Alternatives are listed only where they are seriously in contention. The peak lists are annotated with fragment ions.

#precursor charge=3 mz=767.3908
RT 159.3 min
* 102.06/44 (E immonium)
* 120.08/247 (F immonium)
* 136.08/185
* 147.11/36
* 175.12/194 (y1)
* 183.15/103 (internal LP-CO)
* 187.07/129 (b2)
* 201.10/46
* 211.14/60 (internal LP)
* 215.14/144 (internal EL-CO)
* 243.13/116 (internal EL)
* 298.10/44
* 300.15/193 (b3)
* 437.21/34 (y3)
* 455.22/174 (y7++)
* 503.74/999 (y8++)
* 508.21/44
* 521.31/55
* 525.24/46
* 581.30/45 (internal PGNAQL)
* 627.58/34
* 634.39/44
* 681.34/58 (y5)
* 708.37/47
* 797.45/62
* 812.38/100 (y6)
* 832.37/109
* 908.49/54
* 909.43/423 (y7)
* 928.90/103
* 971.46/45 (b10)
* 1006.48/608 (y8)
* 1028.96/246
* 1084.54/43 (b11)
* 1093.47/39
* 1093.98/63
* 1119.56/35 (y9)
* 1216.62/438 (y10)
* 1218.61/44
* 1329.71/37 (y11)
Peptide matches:
- GELFGPGNAQLPLPPMLMFDR	99%
Modified residues: none | Formula: C105H162N26O28S2 | Mass error: +0.5 ppm | Matched intensity: 77% | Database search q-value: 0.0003

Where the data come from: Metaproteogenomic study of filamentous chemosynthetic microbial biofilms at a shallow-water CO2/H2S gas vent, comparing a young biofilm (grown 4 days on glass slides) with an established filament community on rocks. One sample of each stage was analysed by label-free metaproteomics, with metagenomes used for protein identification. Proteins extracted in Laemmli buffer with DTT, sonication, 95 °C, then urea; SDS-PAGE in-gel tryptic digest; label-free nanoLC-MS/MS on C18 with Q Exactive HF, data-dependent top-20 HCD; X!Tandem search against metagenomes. Conditions of this sample: organism: microbial mat metagenome (Epsilon- and Gammaproteobacteria); material: filamentous microbial biofilm; setting: shallow-water marine gas vent, about 3 m depth; extract: total protein, Laemmli buffer and urea, in-gel trypsin digest; method: label-free nanoLC-MS/MS, C18, Q Exactive HF, data-dependent acquisition. The peptides come from proteins digested with trypsin.